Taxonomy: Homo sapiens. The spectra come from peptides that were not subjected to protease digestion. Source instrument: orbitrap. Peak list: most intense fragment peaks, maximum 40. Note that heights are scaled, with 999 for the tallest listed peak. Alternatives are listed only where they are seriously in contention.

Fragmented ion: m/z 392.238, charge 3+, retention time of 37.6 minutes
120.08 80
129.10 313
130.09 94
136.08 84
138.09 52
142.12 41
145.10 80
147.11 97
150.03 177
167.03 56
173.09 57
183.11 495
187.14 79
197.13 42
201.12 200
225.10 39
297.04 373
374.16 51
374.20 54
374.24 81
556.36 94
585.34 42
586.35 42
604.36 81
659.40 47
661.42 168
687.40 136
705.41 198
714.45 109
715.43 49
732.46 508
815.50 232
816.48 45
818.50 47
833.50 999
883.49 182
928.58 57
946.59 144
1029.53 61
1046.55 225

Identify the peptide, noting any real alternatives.
1) EVITAVRKMK	confident

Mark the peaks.
147.11 is y1 +K, 661.42 is y5, 732.46 is y6 +A, 833.50 is y7 +T, 946.59 is y8 +I, 129.10 is y1-H2O, 130.09 is y1-NH3, 715.43 is y6-NH3, 815.50 is y7-H2O, 816.48 is y7-NH3, 928.58 is y8-H2O, 201.12 is a2, 145.10 is int. TA-CO, 173.09 is int. TA

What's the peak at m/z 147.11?
m/z 147.11 is labelled y1, which refers to the last residue (K), charge 1+.